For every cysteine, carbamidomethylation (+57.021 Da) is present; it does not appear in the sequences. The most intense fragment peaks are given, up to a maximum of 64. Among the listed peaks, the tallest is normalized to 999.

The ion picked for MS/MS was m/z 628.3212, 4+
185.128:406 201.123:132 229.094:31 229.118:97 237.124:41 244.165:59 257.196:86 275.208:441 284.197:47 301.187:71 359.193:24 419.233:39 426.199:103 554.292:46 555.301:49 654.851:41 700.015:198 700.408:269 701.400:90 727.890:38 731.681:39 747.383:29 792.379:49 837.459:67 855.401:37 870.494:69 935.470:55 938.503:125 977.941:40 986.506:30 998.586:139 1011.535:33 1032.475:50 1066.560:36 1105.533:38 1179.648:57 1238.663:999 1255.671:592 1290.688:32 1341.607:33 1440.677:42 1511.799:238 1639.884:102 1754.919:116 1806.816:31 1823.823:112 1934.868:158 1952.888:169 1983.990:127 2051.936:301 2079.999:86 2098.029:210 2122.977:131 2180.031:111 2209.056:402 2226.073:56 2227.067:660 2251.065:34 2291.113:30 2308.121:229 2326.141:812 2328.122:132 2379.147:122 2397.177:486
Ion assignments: 185.13 -> b2, 201.12 -> internal-VE-CO, 229.09 -> internal-NN, 229.12 -> internal-VE, 257.20 -> y2-H2O, 275.21 -> y2, 284.20 -> b3, 419.23 -> y7^2, 426.20 -> internal-PNVD, 554.29 -> internal-PNVDK, 700.02 -> y18^3, 727.89 -> y12^2, 837.46 -> y7, 935.47 -> y16^2, 938.50 -> y8, 1066.56 -> y9, 1105.53 -> y19-NH3^2, 1179.65 -> y10, 1290.69 -> y11-NH3, 1511.80 -> y13, 1639.88 -> y14, 1754.92 -> y15, 1983.99 -> y17, 2098.03 -> y18, 2209.06 -> y19-H2O, 2227.07 -> y19, 2308.12 -> y20-H2O, 2326.14 -> y20, 2379.15 -> y21-H2O, 2397.18 -> y21
Leading candidate: LAVENNDDKGFQIQTHPNVDKK, high, 99%
Calculated mass: 2509.2561 Da; Error: -0.2 ppm; Explained intensity: 57%; Bonds covered: 15 of 21; Precursor neutral mass: 2509.256 Da; Residues the ladder does not order: F11-Q12, H16-D20

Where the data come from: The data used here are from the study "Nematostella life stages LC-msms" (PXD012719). organism=Nematostella vectensis. The enzyme used for digestion was trypsin. Data were collected on Q Exactive. Fragment peaks have been charge-reduced to 1+ wherever their charge could be determined.